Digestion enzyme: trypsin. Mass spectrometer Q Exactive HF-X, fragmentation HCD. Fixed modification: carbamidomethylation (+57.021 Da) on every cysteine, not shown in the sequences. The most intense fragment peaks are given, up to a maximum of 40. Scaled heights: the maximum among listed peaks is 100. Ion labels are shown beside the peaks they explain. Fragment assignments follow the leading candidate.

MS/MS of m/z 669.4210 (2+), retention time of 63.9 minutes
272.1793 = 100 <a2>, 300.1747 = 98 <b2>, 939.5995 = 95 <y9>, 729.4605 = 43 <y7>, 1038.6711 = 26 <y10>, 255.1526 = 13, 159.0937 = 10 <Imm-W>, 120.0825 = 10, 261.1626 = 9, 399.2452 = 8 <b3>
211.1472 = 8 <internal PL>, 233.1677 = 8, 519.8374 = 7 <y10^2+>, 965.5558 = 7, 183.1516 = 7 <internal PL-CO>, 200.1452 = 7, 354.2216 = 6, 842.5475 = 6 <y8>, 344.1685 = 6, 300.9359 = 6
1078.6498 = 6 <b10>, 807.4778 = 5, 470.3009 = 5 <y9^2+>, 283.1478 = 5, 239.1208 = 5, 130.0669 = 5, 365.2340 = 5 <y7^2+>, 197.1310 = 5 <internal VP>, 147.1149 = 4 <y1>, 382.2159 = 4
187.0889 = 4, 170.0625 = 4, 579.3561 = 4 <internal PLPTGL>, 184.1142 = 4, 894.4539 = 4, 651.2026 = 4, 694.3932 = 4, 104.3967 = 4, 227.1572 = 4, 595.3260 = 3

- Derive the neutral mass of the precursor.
  M = (m/z − 1.00728) × 2 = 1336.827 Da.

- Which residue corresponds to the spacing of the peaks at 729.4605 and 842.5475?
  They sit 113.0870 apart, and that matches leucine or isoleucine (L/I) (residue mass 113.0841).

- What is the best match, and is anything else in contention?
  WIVPLPTGLTLK (very strong, 99%)